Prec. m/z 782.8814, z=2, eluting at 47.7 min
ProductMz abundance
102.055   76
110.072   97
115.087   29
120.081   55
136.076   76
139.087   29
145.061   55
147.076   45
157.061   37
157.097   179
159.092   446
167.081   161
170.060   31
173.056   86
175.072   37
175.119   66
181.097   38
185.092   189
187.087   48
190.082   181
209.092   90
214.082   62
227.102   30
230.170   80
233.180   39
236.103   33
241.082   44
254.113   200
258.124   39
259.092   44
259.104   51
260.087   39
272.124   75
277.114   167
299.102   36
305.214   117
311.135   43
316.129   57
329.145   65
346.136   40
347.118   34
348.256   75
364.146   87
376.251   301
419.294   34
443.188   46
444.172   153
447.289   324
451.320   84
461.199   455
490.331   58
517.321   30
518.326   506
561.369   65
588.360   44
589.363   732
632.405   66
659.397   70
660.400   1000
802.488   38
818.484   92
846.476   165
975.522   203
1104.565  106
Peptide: [+304.2071]-AAAAAWEEPSSGN
ID confidence: 0.99
Modifications: a TMTpro tag on the N-terminus; Elemental formula: C61[13C]7H102N16[15N]2O24; Theoretical neutral mass: 1563.7490 Da; Precursor error: -0.5 ppm; Intensity explained: 87%; Cleavages seen: 11 of 12; Observed mass: 1563.748 Da
Ion assignments: imm E at 102.055, internal-SG at 145.061, internal-SS-CO at 147.076, internal-SS-H2O at 157.061, internal-PS-CO at 157.097, imm W at 159.092, internal-PS-H2O at 167.081, y(2)-NH3 at 173.056, internal-SS at 175.072, internal-PS at 185.092, y(2) at 190.082, internal-EP-H2O at 209.092, internal-EP at 227.102, internal-EE-H2O at 241.082, internal-PSS-H2O at 254.113, internal-AW at 258.124, internal-EE at 259.092, y(3)-H2O at 259.104, y(3)-NH3 at 260.087, internal-PSS at 272.124, y(3) at 277.114, intact tag at 305.214, internal-WE at 316.129, internal-PSSG at 329.145, y(4)-H2O at 346.136, y(4)-NH3 at 347.118, a(1) at 348.256, y(4) at 364.146, b(1) at 376.251, a(2) at 419.294, y(5)-H2O at 443.188, y(5)-NH3 at 444.172, b(2) at 447.289, y(5) at 461.199, a(3) at 490.331, b(3) at 518.326, a(4) at 561.369, b(4) at 589.363, a(5) at 632.405, b(5) at 660.400, a(6) at 818.484, b(6) at 846.476, b(7) at 975.522, b(8) at 1104.565

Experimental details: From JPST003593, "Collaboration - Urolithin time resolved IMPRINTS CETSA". The sample comes from Homo sapiens. Experimental condition: strain: HEK293; material: cells; fraction: 2. Peptides were generated by digestion with trypsin. Tandem mass spectra were obtained on Q Exactive by means of HCD fragmentation.